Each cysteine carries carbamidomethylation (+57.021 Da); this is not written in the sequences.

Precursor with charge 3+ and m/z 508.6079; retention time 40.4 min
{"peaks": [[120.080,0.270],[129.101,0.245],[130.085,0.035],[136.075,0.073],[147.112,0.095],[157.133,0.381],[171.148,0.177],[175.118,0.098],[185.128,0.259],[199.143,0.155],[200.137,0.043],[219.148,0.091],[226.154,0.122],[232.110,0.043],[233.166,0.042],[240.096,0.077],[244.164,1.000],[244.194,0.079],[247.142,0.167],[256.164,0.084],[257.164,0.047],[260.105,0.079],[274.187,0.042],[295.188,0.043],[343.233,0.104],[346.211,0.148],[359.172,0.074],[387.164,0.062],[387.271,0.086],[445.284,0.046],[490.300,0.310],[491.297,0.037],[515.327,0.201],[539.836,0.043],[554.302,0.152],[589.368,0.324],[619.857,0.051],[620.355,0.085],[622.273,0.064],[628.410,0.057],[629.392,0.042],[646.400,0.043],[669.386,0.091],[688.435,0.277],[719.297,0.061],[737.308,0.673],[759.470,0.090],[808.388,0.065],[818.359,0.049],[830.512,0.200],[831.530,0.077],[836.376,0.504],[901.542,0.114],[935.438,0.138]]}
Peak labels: 147.112 y1, 244.164 y2, 343.233 y3, 490.300 y4, 589.368 y5, 295.188 y5(2+), 688.435 y6, 200.137 b2, 622.273 b6, 737.308 b7, 836.376 b8, 935.438 b9, 129.101 y1-18, 130.085 y1-17, 226.154 y2-18, 120.080 b3-18(2+), 719.297 b7-18, 818.359 b8-18, 171.148 int(VV-28), 199.143 int(VV), 219.148 int(VF-28), 247.142 int(VF), 346.211 int(VVF), 136.075 Y immonium
Call: KAGYSDDVVVFVPK
Posterior probability: 0.99
Modified residues: none
Molecular formula: C71H110N16O21
Mass error: -0.8 ppm
Share of listed intensity explained: 64%
Cleavages seen: 9 of 13
Order not shown by the fragments: K1-A2, G3-D6

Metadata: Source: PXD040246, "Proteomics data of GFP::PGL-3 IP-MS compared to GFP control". Sample origin: Caenorhabditis elegans. Immunoprecipitation-mass spectrometry was used to identify protein components of PGL granules in heat-stressed Caenorhabditis elegans embryos. GFP::PGL-3 was pulled down with GFP-Trap beads from extracts of embryos grown at 26 °C and compared with a GFP-only control pull-down. Experimental condition: material: embryos; treatment: heat stress (26 °C); extract: GFP-Trap immunoprecipitation. Proteolysis was carried out with trypsin. The spectra come from Orbitrap Exploris 480, and fragmentation was by HCD.